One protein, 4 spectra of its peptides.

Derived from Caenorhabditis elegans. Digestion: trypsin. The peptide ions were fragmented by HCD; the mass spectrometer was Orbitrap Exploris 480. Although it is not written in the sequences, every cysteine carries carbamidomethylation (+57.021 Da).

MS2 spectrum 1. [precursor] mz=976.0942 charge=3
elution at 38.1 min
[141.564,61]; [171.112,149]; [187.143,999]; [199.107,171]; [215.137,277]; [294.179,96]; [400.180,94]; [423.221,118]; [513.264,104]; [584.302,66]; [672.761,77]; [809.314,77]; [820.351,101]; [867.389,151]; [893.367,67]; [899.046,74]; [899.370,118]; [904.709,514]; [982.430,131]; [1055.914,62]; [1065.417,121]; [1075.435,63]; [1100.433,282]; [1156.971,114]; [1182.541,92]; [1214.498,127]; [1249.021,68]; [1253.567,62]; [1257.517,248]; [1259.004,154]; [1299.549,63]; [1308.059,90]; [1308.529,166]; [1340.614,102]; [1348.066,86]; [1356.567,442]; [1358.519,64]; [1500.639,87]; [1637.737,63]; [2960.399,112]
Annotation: y2 +FK = 294.18; y3 +E = 423.22; y7 = 867.39; y8 +D = 982.43; y10 +SL = 1182.54; y11 +A = 1253.57; y12 +S = 1340.61; y13 +C = 1500.64; y14 +H = 1637.74; y19(2+) = 1100.43; y20(2+) +L = 1156.97; y22(2+) +SN = 1257.52; y23(2+) +T = 1308.06; y24(2+) +P = 1356.57; y24(3+) = 904.71; b2 +TI = 215.14; y18-18(2+) = 1055.91; y22-17(2+) = 1249.02; y23-17(2+) = 1299.55; y24-17(2+) = 1348.07; b24-17(2+) = 1308.53; a2 = 187.14; int(PT-28) = 171.11; int(PT) = 199.11; int(PTSN) = 400.18; int(PTSNL) = 513.26; int(PTSNLA) = 584.30
Rank 1: TIPTSNLAECSDHCSASLDCQGVEFK - firm, 99%

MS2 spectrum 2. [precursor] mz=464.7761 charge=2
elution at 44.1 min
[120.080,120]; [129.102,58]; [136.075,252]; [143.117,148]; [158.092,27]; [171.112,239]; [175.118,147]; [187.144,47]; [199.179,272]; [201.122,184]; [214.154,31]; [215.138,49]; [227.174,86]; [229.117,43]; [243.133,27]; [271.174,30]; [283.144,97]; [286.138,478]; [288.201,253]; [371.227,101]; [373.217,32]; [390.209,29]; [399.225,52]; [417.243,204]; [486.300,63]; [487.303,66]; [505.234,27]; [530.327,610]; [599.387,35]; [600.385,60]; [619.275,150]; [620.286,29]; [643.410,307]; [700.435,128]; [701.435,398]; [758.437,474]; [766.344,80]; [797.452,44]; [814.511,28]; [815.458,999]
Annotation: y1 +R = 175.12; y2 +L = 288.20; y3 +E = 417.24; y4 +L = 530.33; y5 +I = 643.41; y6 +D = 758.44; y7 +G = 815.46; b2 +LG = 171.11; b3 +D = 286.14; b4 +I = 399.23; y1-17 = 158.09; y2-17 = 271.17; y7-18 = 797.45; a2 = 143.12; a4 = 371.23; int(IL-28) = 199.18; int(DI-28) = 201.12; int(LE-28) = 215.14; int(IL) = 227.17; int(DI) = 229.12; int(LE) = 243.13
Rank 1: LGDILELR - firm, 99%

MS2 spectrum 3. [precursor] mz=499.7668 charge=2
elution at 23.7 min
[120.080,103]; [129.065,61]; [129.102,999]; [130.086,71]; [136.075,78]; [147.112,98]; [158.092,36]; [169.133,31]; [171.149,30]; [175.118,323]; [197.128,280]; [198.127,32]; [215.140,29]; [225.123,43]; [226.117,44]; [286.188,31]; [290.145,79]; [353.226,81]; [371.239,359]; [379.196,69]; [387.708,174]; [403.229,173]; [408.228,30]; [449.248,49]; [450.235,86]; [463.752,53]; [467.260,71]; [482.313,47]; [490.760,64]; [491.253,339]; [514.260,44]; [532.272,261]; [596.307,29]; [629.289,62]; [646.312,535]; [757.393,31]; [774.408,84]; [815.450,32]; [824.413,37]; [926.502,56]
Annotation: y1 +R = 175.12; y2 +D = 290.15; y3 +L = 403.23; y4 +E = 532.27; y5 +N = 646.31; y6 +K = 774.41; y6(2+) = 387.71; b2 +[Gln->pyro-Glu]-QL = 225.12; b4 +KN = 467.26; b5 +E = 596.31; b7 +LD = 824.41; y1-17 = 158.09; y4-18 = 514.26; y5-17 = 629.29; y6-17(2+) = 379.20; b4-18 = 449.25; b4-17 = 450.24; a2 = 197.13; precursor-18(2+) = 490.76; precursor-17(2+) = 491.25
Rank 1: [Gln->pyro-Glu]-QLKNELDR - firm, 99%

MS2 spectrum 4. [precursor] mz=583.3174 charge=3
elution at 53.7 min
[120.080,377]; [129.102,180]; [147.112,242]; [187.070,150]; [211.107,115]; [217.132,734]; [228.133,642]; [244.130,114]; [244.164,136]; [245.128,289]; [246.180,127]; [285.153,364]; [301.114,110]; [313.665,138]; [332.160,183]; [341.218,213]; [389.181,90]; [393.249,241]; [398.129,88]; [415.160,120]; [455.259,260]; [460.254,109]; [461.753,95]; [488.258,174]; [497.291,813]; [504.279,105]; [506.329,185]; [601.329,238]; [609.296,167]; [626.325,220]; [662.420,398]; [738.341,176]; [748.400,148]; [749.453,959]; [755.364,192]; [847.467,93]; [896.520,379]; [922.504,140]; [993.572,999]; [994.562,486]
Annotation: y1 +K = 147.11; y2 +V = 246.18; y3 +F = 393.25; y4 +I = 506.33; y6 +GV = 662.42; y7 +S = 749.45; y8 +F = 896.52; y9 +P = 993.57; y9(2+) = 497.29; b2 +VQ = 228.13; b3 +I = 341.22; b4 +N = 455.26; b6 +NG = 626.33; b7 +E = 755.36; y1-18 = 129.10; b2-17 = 211.11; b6-17 = 609.30; b7-17 = 738.34; int(GE) = 187.07; int(PF-28) = 217.13; int(SGV) = 244.13; int(PF) = 245.13; int(NGE) = 301.11; int(PFS) = 332.16; int(PFSG) = 389.18; int(PFSGVI) = 601.33; immonium F = 120.08
Rank 1: VQINNGEPFSGVIFVK - firm, 99%

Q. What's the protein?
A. NOmpA Homolog (Drosophila nompA: no mechanoreceptor potential A) (noah-1, Q8T3B7).

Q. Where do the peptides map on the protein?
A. TIPTSNLAECSDHCSASLDCQGVEFK (47-72), QLKNELDR (210-217), VQINNGEPFSGVIFVK (647-662), LGDILELR (830-837).

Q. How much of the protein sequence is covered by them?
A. A total of 58 of 1052 residues (6%).